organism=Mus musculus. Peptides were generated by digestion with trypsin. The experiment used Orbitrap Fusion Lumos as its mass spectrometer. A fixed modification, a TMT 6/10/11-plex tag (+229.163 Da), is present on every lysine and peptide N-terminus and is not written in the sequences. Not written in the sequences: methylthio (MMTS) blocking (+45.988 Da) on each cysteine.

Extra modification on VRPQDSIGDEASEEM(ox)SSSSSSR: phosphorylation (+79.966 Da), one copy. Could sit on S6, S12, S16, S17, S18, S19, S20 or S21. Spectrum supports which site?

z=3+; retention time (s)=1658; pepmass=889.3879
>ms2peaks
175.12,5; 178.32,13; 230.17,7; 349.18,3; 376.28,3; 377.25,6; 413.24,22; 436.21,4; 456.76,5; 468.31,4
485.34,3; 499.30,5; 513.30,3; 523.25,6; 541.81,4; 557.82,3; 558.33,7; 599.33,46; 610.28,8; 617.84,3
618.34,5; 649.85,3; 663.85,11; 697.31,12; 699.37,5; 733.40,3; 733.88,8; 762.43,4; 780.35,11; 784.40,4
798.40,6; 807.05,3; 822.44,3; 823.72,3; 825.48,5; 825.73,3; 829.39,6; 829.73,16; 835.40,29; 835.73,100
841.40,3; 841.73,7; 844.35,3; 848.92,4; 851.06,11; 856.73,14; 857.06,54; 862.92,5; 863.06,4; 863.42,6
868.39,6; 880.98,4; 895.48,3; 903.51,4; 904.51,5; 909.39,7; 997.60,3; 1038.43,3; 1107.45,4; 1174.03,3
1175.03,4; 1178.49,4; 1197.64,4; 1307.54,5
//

What is seen for y7 at 697.31 and y8 at 844.35 fits S12 and does not fit S16. A modification at S12 accounts for y6 at 610.28, y7 at 697.31 and y8 at 844.35, whereas one at S17 does not. b6(2+) at 456.76, b9(2+) at 599.33 and b10(2+) at 663.85: consistent with S12, not with S6. Modification site S12, peptide VRPQDSIGDEAS(ph)EEM(ox)SSSSSSR.

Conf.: almost certain, 99%
Identified fragments: 599.33 -> b9(2+) | 413.24 -> b5(2+) | 856.73 -> precursor-H3PO4(3+) | 697.31 -> y7 | 663.85 -> b10(2+) | 780.35 -> y8-CH4SO | 610.28 -> y6 | 733.88 -> b12-H3PO4(2+) | 230.17 -> tag ion | 909.39 -> y9-CH4SO | 798.40 -> b13-H3PO4(2+) | 863.42 -> b14-H3PO4(2+) M+1 | 523.25 -> y5 | 825.48 -> b5 | 456.76 -> b6(2+) | 699.37 -> b11(2+) | 862.92 -> b14-H3PO4(2+) | 175.12 -> y1 | 1107.45 -> b18-NH3(2+) | 468.31 -> b2-NH3 | 541.81 -> b8(2+) | 1197.64 -> b9 | 436.21 -> y4 | 844.35 -> y8 | 895.48 -> b6-NH3 | 349.18 -> y3 | 485.34 -> b2 | 513.30 -> b7(2+) | 1038.43 -> y10-CH4SO